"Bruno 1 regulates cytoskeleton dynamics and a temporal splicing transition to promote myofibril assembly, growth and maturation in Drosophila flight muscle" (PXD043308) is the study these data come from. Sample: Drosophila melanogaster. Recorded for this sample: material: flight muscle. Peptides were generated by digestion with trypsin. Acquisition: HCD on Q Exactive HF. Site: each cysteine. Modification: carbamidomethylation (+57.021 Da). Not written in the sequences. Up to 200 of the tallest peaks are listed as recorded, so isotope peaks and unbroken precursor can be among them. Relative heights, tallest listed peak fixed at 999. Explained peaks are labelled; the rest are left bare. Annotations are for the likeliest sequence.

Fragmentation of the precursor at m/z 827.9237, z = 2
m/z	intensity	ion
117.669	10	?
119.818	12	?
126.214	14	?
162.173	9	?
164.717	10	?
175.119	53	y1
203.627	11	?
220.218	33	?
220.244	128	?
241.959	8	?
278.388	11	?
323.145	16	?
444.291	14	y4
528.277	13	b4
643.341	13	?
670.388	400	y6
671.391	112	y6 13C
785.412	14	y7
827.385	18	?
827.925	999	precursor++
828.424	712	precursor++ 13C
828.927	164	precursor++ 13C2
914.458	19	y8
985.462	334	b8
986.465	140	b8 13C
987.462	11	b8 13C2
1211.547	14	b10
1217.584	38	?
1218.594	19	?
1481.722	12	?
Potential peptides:
1) IREENVEDPEVVAR - 90%
Molecular formula: C69H115N21O26
Precursor mass error: +0.4 ppm
Cleavages seen: 6 of 13
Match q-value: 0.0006
Observed mass: 1653.833 Da
Stretches of unproven order: I1-E4, N5-V6, P9-E10, V11-A13